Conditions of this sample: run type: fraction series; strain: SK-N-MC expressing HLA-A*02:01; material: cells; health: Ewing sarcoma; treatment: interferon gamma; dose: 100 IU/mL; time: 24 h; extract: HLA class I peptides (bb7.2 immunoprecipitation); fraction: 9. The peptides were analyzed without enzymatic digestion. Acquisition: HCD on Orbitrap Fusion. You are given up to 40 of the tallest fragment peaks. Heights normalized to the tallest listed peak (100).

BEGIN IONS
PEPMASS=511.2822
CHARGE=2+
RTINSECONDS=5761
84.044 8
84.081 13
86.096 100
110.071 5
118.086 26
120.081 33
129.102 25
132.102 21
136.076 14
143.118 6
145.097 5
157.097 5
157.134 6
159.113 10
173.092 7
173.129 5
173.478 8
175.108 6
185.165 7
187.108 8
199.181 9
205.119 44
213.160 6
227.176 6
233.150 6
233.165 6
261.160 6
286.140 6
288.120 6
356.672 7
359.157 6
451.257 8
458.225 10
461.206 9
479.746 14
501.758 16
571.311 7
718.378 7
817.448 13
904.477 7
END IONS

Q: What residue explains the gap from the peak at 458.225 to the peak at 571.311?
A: The residue mass of leucine or isoleucine (L/I) is 113.084, which matches the gap of 113.086.

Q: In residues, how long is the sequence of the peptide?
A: It contains 10 residues.

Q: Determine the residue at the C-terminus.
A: V, that is, valine.

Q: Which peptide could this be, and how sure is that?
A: ATADVLFVSV (confidence 99%)

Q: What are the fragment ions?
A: 86.096 imm(L/I), 118.086 y1+, 120.081 imm(F), 145.097 a2+, 173.092 b2+, 185.165 internal-VL-CO, 187.108 y2-H2O+, 205.119 y2+, 213.160 internal-VL, 233.165 internal-LF-CO, 261.160 internal-LF, 286.140 internal-ADV, 288.120 internal-TAD, 359.157 b4+, 451.257 y4+, 458.225 b5+, 571.311 b6+, 718.378 b7+, 817.448 b8+, 904.477 b9+

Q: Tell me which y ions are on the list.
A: y1, y2 and y4.

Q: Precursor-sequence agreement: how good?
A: Error +0.7 ppm vs. calculated m/z 511.2819.

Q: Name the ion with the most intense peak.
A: You are looking at imm(L/I) at m/z 86.096, which corresponds to the immonium ion of leucine or isoleucine.